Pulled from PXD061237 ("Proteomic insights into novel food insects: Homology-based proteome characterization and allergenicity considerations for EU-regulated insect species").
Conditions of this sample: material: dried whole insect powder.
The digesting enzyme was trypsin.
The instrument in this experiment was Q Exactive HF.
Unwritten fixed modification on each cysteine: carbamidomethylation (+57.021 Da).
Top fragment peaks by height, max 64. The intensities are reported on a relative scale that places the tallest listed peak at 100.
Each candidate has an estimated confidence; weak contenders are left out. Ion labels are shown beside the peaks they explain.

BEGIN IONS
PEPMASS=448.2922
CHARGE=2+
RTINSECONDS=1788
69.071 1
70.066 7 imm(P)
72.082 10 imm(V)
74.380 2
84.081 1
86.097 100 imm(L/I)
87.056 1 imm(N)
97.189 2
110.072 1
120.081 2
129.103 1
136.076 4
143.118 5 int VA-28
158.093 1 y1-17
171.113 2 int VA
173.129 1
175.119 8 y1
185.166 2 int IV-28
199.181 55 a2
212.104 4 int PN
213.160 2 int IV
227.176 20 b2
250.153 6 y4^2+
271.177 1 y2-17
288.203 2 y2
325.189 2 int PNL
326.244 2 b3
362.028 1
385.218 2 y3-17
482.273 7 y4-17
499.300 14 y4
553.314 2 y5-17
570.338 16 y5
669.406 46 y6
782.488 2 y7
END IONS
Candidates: {"LIVAPNLR": "near certain, 99%"}
PTMs: none
Precursor mass error: +5.3 ppm
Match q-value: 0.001
Protein match: Vitellogenin B (A0A4Y5R7W2)
Protein positions: 995-1002
Measured neutral mass: 894.570 Da
Specificity: one end was not made by the enzyme
Order taken from the database: P5-N6